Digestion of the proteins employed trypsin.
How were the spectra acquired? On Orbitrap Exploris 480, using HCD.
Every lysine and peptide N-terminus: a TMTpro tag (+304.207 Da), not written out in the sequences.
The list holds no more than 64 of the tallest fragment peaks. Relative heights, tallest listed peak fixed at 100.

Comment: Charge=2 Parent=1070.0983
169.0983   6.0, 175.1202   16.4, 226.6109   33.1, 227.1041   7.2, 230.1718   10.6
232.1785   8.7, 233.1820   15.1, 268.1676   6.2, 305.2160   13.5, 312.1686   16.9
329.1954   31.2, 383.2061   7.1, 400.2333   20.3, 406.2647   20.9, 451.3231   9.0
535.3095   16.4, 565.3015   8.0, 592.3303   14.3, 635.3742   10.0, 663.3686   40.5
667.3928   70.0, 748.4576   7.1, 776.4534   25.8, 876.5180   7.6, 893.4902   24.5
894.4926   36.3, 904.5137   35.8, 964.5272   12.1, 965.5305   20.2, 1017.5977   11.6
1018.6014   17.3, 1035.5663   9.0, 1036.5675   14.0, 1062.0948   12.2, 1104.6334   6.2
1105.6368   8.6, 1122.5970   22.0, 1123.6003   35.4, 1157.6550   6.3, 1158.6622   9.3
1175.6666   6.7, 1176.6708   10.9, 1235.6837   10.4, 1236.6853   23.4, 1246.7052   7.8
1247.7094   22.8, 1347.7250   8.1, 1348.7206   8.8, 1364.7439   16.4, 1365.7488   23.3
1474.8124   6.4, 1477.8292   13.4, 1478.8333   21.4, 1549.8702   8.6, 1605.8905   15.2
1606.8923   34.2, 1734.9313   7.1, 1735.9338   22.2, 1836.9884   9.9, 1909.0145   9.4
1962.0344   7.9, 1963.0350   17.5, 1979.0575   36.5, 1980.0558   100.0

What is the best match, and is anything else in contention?
TEGALQISAAPEPAVAPGR
Certainty: 0.99
Could also be: n/a

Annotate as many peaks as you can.
y1 175.1202 | int. PAV 268.1676 | tag ion 305.2160 | y3-NH3 312.1686 | y3 329.1954 | y4-NH3 383.2061 | y4 400.2333 | b1 406.2647 | b2 535.3095 | int. PEPAVA 565.3015 | b3 592.3303 | a4 635.3742 | b4 663.3686 | y7 667.3928 | a5 748.4576 | b5 776.4534 | a6 876.5180 | y9 893.4902 | b6 904.5137 | y10 964.5272 | b7 1017.5977 | y11 1035.5663 | b8 1104.6334 | y12 1122.5970 | b9-H2O 1157.6550 | b9 1175.6666 | y13 1235.6837 | b10 1246.7052